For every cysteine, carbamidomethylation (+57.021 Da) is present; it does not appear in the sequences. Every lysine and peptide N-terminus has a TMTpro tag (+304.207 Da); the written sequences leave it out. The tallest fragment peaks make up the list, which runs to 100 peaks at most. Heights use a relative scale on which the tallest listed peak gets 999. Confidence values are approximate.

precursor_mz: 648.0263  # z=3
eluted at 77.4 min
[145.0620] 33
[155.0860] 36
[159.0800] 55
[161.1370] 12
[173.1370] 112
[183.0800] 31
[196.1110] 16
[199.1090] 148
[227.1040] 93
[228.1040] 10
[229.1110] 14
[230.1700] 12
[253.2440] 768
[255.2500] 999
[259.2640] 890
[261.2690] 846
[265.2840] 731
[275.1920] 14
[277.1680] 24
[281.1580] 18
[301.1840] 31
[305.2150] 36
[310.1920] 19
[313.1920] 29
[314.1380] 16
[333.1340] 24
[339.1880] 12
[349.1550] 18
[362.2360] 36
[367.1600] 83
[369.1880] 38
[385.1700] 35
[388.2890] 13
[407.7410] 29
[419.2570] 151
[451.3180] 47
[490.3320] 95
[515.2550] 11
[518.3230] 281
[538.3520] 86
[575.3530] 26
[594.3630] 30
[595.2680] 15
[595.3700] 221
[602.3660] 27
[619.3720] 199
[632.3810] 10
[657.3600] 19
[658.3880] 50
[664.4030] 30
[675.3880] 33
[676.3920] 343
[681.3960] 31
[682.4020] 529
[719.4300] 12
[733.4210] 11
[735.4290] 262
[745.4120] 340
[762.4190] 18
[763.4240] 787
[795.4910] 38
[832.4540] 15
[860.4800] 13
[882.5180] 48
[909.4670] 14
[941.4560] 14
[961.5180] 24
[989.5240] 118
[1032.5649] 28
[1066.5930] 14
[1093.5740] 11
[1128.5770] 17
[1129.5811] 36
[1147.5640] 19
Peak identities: 451.3180 y1, 538.3520 y2, 595.3700 y3, 682.4020 y4, 795.4910 y5, 882.5180 y6, 762.4190 y13++, 362.2360 b1, 419.2570 b2, 518.3230 b3, 619.3720 b4, 676.3920 b5, 763.4240 b6, 860.4800 b7, 989.5240 b8, 664.4030 y4-H2O, 658.3880 b5-H2O, 745.4120 b6-H2O, 1129.5811 b10-H2O, 490.3320 a3, 735.4290 a6, 385.1700 int(SPEA), 305.2150 tag ion
Match: GGVTGSPEASISGSK, confident, 99%
Calculated monoisotopic mass: 1941.0664 Da; Error: -4.8 ppm; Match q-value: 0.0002; Neutral mass: 1941.057 Da

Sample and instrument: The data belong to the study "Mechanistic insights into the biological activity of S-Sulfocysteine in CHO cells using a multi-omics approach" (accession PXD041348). The sample comes from Cricetulus griseus. Sample conditions: run type: fraction series; strain: CHO-K1 GS; material: cells; extract: tryptic peptides, high pH reversed-phase fraction; fraction: fraction 3. Proteins were cut into peptides with trypsin. Data were collected on timsTOF Pro.